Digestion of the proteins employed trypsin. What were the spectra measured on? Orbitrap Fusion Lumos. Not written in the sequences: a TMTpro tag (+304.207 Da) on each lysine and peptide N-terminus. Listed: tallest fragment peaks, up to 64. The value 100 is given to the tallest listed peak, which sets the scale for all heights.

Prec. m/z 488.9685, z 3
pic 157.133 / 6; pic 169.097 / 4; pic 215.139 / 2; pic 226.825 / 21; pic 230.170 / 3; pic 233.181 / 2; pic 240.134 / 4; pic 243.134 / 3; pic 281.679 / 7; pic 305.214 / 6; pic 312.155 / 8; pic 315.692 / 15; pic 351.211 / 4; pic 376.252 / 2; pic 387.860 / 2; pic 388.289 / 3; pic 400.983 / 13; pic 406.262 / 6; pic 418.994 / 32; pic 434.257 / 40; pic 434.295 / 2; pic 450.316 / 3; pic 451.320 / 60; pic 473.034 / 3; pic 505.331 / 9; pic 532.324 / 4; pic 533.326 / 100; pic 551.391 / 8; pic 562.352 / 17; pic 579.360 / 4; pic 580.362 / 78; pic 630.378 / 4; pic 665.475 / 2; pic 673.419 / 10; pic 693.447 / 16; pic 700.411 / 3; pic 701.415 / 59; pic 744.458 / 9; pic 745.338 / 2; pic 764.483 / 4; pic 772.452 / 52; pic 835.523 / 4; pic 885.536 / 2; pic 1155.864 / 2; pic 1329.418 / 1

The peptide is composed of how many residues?
8 residues in total.

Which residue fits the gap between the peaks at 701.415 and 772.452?
Difference 71.037, in line with alanine (A) (residue mass 71.037).

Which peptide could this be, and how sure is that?
#1 EVPAAIQ(+0.98)K - very high, 99%

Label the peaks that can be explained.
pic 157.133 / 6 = unknown; pic 169.097 / 4 = internal PA; pic 215.139 / 2 = internal IQ(+0.98)-CO; pic 226.825 / 21 = unknown; pic 230.170 / 3 = unknown; pic 233.181 / 2 = unknown; pic 240.134 / 4 = internal PAA; pic 243.134 / 3 = internal IQ(+0.98); pic 281.679 / 7 = unknown; pic 305.214 / 6 = tag ion; pic 312.155 / 8 = unknown; pic 315.692 / 15 = unknown; pic 351.211 / 4 = unknown; pic 376.252 / 2 = unknown; pic 387.860 / 2 = unknown; pic 388.289 / 3 = unknown; pic 400.983 / 13 = unknown; pic 406.262 / 6 = a1; pic 418.994 / 32 = unknown; pic 434.257 / 40 = b1; pic 434.295 / 2 = y1-NH3; pic 450.316 / 3 = unknown; pic 451.320 / 60 = y1; pic 473.034 / 3 = unknown; pic 505.331 / 9 = a2; pic 532.324 / 4 = unknown; pic 533.326 / 100 = b2; pic 551.391 / 8 = unknown; pic 562.352 / 17 = y2-H2O; pic 579.360 / 4 = unknown; pic 580.362 / 78 = y2; pic 630.378 / 4 = b3; pic 665.475 / 2 = unknown; pic 673.419 / 10 = a4; pic 693.447 / 16 = y3; pic 700.411 / 3 = unknown; pic 701.415 / 59 = b4; pic 744.458 / 9 = a5; pic 745.338 / 2 = unknown; pic 764.483 / 4 = y4; pic 772.452 / 52 = b5; pic 835.523 / 4 = y5; pic 885.536 / 2 = b6; pic 1155.864 / 2 = unknown; pic 1329.418 / 1 = unknown

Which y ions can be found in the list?
y1, y2, y3, y4 and y5.

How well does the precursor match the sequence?
Theoretical m/z 488.9688; mass error -0.5 ppm.